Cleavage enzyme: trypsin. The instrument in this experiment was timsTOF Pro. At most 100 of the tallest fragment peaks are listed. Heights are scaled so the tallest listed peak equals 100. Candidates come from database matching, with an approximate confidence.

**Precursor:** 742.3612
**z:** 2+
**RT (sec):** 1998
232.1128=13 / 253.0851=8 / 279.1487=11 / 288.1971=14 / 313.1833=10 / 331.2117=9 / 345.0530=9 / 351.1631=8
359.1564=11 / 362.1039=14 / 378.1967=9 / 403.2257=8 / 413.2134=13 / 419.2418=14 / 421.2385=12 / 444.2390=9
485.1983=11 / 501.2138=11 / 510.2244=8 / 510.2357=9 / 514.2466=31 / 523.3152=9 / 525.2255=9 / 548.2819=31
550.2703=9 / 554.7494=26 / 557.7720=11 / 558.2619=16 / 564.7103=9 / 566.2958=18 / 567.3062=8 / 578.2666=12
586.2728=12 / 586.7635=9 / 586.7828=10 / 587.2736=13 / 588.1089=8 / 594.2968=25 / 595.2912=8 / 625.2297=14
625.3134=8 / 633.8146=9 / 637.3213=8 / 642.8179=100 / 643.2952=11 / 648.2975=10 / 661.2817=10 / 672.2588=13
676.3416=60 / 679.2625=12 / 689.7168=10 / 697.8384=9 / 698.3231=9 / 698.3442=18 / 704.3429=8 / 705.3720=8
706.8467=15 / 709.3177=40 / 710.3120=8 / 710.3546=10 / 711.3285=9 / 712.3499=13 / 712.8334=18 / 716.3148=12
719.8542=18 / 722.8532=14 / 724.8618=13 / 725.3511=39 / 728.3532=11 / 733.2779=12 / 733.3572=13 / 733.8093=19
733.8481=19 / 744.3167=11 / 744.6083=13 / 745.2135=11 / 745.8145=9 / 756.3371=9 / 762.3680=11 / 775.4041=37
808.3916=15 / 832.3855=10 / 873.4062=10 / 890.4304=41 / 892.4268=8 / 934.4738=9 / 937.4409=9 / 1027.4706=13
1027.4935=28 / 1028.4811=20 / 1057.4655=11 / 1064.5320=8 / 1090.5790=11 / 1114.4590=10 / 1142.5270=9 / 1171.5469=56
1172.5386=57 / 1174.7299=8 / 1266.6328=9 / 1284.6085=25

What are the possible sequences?
AQLGSHDVQEMLR [secure]

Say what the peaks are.
642.82: y11++
676.34: y5
1171.55: y10
890.43: y7
709.32: b7
775.40: y6
514.25: y8++
548.28: y4
1027.49: y8
594.30: b6
733.85: prec-NH3++
698.34: y12-NH3++
808.39: b8
706.85: y12++
419.24: y3
288.20: y2
733.36: prec-H2O++
586.27: y10++
557.77: y9++
873.41: y7-NH3
313.18: b3
697.84: y12-H2O++
633.81: y11-H2O++
1266.63: y11-H2O

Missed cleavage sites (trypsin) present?
There are none.

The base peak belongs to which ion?
For m/z 642.8179, the assignment is y11++: the last 11 residues (LGSHDVQEMLR), charge 2+.

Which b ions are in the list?
b3, b6, b7 and b8.